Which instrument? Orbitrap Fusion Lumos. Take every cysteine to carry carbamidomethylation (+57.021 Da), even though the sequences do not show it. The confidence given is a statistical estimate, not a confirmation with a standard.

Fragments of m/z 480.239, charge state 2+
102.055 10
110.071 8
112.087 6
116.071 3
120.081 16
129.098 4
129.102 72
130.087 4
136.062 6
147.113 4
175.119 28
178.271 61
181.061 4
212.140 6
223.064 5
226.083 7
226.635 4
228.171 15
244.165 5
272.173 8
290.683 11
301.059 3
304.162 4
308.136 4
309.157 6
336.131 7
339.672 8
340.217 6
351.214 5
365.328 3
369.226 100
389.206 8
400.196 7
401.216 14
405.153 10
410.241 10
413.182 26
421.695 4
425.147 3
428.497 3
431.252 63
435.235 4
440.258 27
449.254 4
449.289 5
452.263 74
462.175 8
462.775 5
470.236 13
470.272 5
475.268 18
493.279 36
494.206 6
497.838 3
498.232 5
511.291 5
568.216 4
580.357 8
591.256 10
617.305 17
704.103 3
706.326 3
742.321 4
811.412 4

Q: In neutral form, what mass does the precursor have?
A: 958.463 Da, from (m/z − 1.00728) × 2.

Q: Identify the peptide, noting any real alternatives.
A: PALS[Phospho]APAPR
Assignment confidence: probable
Lower-ranked matches: PALS[Phospho]AAPPR - outside chance

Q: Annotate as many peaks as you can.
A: 431.252: prec-H3PO4^2 | 175.119: y1 | 440.258: y4 | 272.173: y2 | 112.087: immonium R-NH3 | 351.214: b4-H3PO4 | 511.291: y5

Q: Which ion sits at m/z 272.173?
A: What appears at m/z 272.173 is y2, namely the last 2 residues (PR), charge 1+.

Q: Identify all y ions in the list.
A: y1, y2, y4 and y5.